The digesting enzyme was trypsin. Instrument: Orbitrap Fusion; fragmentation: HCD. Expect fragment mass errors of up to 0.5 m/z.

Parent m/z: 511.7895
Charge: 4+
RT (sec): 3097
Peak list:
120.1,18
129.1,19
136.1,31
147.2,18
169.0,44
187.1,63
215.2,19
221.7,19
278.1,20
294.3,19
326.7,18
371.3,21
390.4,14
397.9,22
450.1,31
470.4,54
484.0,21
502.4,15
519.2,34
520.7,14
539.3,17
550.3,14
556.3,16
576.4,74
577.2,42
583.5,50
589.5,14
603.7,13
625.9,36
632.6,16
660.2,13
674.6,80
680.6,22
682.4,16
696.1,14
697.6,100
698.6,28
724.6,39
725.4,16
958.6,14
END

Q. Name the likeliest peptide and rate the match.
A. VRDVLNPVGQNKPGLYFK
Confidence: confident

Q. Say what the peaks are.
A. 147.2 -> y(1), 294.3 -> y(2), 724.6 -> y(6), 484.0 -> y(8)^2, 576.4 -> y(10)^2, 625.9 -> y(11)^2, 674.6 -> y(12)^2, 450.1 -> y(12)^3, 371.3 -> b(3), 470.4 -> b(4), 583.5 -> b(5), 697.6 -> b(6), 397.9 -> b(7)^2, 680.6 -> b(6)-17, 120.1 -> imm F, 136.1 -> imm Y, 698.6 -> b(6) iso1, 725.4 -> y(6) iso1

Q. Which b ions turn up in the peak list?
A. b3, b4, b5, b6 and b7.

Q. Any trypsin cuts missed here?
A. Missed cleavages: 1; C-terminal to R2.